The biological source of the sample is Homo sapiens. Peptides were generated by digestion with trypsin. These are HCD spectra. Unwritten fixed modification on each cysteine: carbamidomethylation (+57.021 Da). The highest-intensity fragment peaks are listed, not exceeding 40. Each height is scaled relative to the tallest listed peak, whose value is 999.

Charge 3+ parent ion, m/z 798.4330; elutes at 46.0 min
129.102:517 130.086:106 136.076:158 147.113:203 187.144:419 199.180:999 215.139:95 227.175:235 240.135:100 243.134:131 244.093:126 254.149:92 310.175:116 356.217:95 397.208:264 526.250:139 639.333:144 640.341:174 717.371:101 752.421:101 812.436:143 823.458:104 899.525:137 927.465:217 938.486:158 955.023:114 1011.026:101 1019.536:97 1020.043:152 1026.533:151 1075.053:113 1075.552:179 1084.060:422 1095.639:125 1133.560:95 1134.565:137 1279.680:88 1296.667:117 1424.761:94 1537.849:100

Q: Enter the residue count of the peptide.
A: Peptide length = 20 residues.

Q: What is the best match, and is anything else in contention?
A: LIEENEKLKTEKDALLESYK, 99%

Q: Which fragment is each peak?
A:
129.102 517 y1-H2O
130.086 106 y1-NH3
136.076 158 imm. Y
147.113 203 y1
187.144 419 n/a
199.180 999 a2
215.139 95 int IE-CO
227.175 235 b2
240.135 100 n/a
243.134 131 int IE
244.093 126 int EN
254.149 92 n/a
310.175 116 y2
356.217 95 b3
397.208 264 y3
526.250 139 y4
639.333 144 y5
640.341 174 n/a
717.371 101 n/a
752.421 101 y6
812.436 143 b14-H2O^2+
823.458 104 y7
899.525 137 n/a
927.465 217 n/a
938.486 158 y8
955.023 114 y16^2+
1011.026 101 y17-NH3^2+
1019.536 97 y17^2+
1020.043 152 y17^2+ isotope
1026.533 151 n/a
1075.053 113 y18-H2O^2+
1075.552 179 y18-NH3^2+
1084.060 422 y18^2+
1095.639 125 n/a
1133.560 95 n/a
1134.565 137 n/a
1279.680 88 n/a
1296.667 117 y11
1424.761 94 y12
1537.849 100 y13

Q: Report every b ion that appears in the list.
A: b2 and b3.

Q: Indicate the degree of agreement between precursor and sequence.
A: Using the theoretical m/z of 798.4319, one obtains an error of +1.4 ppm.

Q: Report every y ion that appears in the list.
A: y1, y2, y3, y4, y5, y6, y7, y8, y11, y12, y13, y16, y17 and y18.

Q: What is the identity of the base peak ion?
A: m/z 199.180 = a2; the first 2 residues (LI), charge 1+, minus CO.